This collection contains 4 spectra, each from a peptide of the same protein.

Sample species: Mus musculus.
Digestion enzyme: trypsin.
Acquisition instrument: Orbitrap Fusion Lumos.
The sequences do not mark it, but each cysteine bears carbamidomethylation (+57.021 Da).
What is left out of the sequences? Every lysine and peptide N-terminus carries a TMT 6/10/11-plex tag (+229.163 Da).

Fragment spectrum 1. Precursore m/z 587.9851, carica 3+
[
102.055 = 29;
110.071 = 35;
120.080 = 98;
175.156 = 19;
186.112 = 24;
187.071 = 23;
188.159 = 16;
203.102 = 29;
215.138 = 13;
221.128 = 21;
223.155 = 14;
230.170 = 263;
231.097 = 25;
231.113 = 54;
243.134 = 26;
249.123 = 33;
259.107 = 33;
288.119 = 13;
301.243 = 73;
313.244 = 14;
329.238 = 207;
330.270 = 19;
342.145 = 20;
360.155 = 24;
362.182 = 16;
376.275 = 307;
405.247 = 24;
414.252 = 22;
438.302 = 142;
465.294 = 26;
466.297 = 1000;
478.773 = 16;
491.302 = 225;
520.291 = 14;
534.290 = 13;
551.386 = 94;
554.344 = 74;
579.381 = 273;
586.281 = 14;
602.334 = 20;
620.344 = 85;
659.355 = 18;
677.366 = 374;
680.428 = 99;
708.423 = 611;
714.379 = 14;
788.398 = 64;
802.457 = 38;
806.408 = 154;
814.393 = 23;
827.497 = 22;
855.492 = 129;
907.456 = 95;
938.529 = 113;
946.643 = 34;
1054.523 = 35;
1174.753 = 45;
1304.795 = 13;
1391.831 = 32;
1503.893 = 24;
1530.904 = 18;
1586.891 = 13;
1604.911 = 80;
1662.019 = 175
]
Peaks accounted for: [(102.055, "E immonium"), (110.071, "H immonium"), (120.080, "F immonium"), (187.071, "int EG"), (203.102, "int TE-CO"), (215.138, "int IE-CO"), (221.128, "int FT-CO"), (230.170, "cleaved tag"), (231.097, "int TE"), (231.113, "int FT-H2O"), (243.134, "int IE"), (249.123, "int FT"), (288.119, "int TEG"), (301.243, "a1"), (329.238, "b1"), (376.275, "y1"), (438.302, "a2"), (466.297, "b2"), (478.773, "b6^2"), (491.302, "y2"), (534.290, "b7-H2O^2"), (551.386, "a3"), (579.381, "b3"), (602.334, "y3-H2O"), (620.344, "y3"), (659.355, "y4-H2O"), (677.366, "y4"), (680.428, "a4"), (708.423, "b4"), (788.398, "y5-H2O"), (806.408, "y5"), (827.497, "a5"), (855.492, "b5"), (907.456, "y6"), (938.529, "b6-H2O"), (1054.523, "y7")]
Possible sequences:
1. VHIEFTEGEDK	99%

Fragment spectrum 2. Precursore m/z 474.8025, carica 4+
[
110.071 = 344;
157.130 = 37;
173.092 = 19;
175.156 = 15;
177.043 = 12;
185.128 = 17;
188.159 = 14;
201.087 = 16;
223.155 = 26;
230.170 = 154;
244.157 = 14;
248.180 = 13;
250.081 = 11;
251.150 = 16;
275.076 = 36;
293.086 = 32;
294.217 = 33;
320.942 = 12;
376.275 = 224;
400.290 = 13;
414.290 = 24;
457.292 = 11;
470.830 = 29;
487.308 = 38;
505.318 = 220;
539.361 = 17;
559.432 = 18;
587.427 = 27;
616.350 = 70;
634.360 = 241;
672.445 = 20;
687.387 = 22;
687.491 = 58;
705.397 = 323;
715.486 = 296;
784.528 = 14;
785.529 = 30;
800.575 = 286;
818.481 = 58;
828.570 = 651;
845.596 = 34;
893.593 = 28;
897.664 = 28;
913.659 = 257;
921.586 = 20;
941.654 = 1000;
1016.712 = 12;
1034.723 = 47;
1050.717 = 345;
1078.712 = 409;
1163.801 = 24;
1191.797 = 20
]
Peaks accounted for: [(110.071, "H immonium"), (173.092, "int AE-CO"), (185.128, "int LA"), (201.087, "int AE"), (223.155, "int LH-CO"), (230.170, "cleaved tag"), (244.157, "y2-H2O^2"), (251.150, "int LH"), (294.217, "b1^2"), (376.275, "y1"), (487.308, "y2-H2O"), (505.318, "y2"), (559.432, "a1"), (587.427, "b1"), (616.350, "y3-H2O"), (634.360, "y3"), (687.387, "y4-H2O"), (687.491, "a2"), (705.397, "y4"), (715.486, "b2"), (800.575, "a3"), (818.481, "y5"), (828.570, "b3"), (913.659, "a4"), (941.654, "b4"), (1050.717, "a5"), (1078.712, "b5"), (1163.801, "a6"), (1191.797, "b6")]
Possible sequences:
1. KQLLHLAEEK	99%

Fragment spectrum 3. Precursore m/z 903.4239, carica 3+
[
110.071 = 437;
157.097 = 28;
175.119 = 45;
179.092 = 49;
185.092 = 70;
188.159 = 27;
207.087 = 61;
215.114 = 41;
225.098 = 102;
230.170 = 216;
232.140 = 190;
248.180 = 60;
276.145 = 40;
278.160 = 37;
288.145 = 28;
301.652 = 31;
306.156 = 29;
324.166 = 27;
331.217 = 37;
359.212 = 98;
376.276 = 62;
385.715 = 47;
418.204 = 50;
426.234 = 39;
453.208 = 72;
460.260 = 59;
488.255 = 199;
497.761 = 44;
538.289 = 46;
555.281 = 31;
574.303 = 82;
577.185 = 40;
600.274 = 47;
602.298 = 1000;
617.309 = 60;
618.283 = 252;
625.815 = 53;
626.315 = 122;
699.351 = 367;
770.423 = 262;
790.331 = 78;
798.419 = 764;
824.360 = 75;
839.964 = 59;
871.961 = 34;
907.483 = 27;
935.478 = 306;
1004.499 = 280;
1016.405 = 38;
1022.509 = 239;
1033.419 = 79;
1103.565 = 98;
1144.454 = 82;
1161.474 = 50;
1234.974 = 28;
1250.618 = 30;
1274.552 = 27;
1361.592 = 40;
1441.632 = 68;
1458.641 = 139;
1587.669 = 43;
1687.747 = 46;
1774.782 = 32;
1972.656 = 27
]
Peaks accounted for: [(110.071, "H immonium"), (157.097, "int PS-CO"), (175.119, "y1"), (185.092, "int PS"), (207.087, "int HS-H2O"), (215.114, "y2-NH3"), (225.098, "int HS"), (230.170, "cleaved tag"), (232.140, "y2"), (306.156, "int VHS-H2O"), (324.166, "int VHS"), (331.217, "a1"), (359.212, "b1"), (418.204, "y4"), (426.234, "int PSIQ"), (453.208, "int HSVE"), (460.260, "a2"), (488.255, "b2"), (574.303, "a3"), (600.274, "y6-H2O"), (602.298, "b3"), (618.283, "y6"), (625.815, "b9^2"), (699.351, "b4"), (770.423, "a5"), (790.331, "y8"), (798.419, "b5"), (907.483, "a6"), (935.478, "b6"), (1004.499, "b7-H2O"), (1022.509, "b7"), (1033.419, "y10"), (1103.565, "b8-H2O"), (1144.454, "y11-NH3"), (1161.474, "y11"), (1250.618, "b9"), (1274.552, "y12"), (1361.592, "y13"), (1458.641, "y14")]
Possible sequences:
1. EENPVHSVEPSIQENGDEAGEGR	99%

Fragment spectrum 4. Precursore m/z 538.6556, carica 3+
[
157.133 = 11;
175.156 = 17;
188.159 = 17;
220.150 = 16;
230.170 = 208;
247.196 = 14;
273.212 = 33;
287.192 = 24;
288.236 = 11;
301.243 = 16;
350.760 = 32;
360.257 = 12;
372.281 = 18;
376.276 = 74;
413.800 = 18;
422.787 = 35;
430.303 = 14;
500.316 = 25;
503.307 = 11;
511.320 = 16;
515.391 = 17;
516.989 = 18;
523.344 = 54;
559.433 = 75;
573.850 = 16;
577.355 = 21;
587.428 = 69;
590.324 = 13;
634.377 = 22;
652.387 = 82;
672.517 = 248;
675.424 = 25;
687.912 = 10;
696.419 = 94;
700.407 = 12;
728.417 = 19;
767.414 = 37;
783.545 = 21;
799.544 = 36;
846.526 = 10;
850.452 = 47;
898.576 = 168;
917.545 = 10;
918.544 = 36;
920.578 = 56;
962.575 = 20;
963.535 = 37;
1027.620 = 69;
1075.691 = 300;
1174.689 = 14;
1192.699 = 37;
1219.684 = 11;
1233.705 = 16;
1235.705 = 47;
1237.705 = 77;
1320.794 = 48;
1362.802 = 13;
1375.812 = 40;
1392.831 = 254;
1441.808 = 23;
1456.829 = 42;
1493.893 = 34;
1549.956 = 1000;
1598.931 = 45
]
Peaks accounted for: [(230.170, "cleaved tag"), (350.760, "b2^2"), (376.276, "y1"), (523.344, "y2"), (559.433, "a1"), (587.428, "b1"), (634.377, "y3-H2O"), (652.387, "y3"), (672.517, "a2"), (767.414, "y4"), (783.545, "b3-CH4SO"), (850.452, "y5-CH4SO"), (898.576, "b4-CH4SO"), (962.575, "b4"), (963.535, "y6-CH4SO"), (1027.620, "b5-CH4SO"), (1174.689, "b6-CH4SO")]
Possible sequences:
1. KIM(ox)DEFK	99%

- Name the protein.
  Vigilin (Hdlbp, Q8VDJ3).

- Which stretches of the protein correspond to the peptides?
  VHIEFTEGEDK (397-407), KQLLHLAEEK (714-723), EENPVHSVEPSIQENGDEAGEGR (913-935), KIMDEFK (1152-1158).

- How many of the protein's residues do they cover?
  Together they cover 51 out of 1268 residues (4%).